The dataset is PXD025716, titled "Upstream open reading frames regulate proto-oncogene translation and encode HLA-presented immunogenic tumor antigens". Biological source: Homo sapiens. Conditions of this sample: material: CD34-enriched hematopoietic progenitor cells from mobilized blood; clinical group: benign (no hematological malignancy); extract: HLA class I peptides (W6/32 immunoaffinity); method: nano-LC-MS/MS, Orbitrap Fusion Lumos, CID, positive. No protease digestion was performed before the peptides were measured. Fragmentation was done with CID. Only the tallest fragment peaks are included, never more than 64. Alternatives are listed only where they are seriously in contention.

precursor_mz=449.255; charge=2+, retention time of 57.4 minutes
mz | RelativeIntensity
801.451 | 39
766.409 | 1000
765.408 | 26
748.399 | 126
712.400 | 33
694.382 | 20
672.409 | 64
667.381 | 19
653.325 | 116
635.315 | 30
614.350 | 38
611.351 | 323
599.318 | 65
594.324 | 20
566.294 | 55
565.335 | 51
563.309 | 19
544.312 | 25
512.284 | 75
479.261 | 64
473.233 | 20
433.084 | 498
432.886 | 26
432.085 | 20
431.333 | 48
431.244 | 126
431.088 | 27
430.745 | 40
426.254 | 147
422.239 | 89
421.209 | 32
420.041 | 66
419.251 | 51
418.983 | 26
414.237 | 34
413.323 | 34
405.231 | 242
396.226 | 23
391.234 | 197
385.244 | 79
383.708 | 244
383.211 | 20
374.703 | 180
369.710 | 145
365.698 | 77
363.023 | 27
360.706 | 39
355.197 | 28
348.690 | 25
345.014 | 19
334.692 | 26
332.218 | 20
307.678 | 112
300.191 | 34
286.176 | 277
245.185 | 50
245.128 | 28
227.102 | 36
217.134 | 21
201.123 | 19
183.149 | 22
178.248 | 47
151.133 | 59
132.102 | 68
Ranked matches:
1. IDHISSLL [45%]
2. LHDISSLL [30%]
3. another sequence or form [25%]
The evidence is split between these peptides.
Measured neutral mass: 896.495 Da
Peaks accounted for (first sequence): y1 +L 132.102 | y2 +L 245.185 | y3 +S 332.218 | y4 +S 419.251 | b4 479.261 | b5 +S 566.294 | b6 +S 653.325 | b7 +L 766.409 | b7^2 383.708 | b6-H2O 635.315 | b7-H2O 748.399 | b7-H2O^2 374.703 | a2 201.123